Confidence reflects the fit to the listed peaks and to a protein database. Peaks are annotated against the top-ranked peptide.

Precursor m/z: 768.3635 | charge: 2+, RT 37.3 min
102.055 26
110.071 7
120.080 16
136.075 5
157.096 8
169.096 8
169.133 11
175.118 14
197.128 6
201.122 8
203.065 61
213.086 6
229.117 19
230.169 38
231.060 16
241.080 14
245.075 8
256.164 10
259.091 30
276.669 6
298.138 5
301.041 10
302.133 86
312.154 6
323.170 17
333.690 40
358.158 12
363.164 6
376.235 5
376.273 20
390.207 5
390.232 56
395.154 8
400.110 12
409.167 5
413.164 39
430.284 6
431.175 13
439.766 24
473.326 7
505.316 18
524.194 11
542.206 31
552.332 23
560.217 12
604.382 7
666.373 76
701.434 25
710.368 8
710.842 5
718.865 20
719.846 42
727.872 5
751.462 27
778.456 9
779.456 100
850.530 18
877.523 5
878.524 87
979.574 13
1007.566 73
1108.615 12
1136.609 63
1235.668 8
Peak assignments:
  102.06 immonium E
  201.12 int(VE-CO)
  203.07 y_2-H3PO4
  229.12 int(VE)
  230.17 whole tag
  241.08 int(EE-H2O)
  259.09 int(EE)
  301.04 y_2
  302.13 y_3-H3PO4
  358.16 int(VEE)
  400.11 y_3
  431.18 y_4-H3PO4
  552.33 b_3
  560.22 y_5-H3PO4
  666.37 b_4
  751.46 a_5
  779.46 b_5
  850.53 a_6
  878.52 b_6
  979.57 a_7
  1007.57 b_7
  1108.62 a_8
  1136.61 b_8
  1235.67 b_9
First choice: (tmt)-PPQNLVEEVS(ph)D
Estimated confidence: very strong, 99%
Next best: -
Elemental formula: C60[13C]4H104N14[15N]O26P
Cleavages seen: 7 of 10
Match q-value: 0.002
Protein: GTPase IMAP family member 4 (gimap4, E7F496)
Residues: 268-278
Specificity: one end was not made by the enzyme
Residues whose order the peaks leave open: P1-Q3, S10-D11

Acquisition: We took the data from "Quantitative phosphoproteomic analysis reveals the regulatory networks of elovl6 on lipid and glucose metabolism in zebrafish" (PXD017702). Organism(s): Danio rerio. The sample: material: liver; extract: IMAC phosphopeptide enrichment; tmt mix: wild type and elovl6 knockout livers. Digestion enzyme: trypsin. Fragmentation was carried out by HCD, with Q Exactive Plus as the instrument.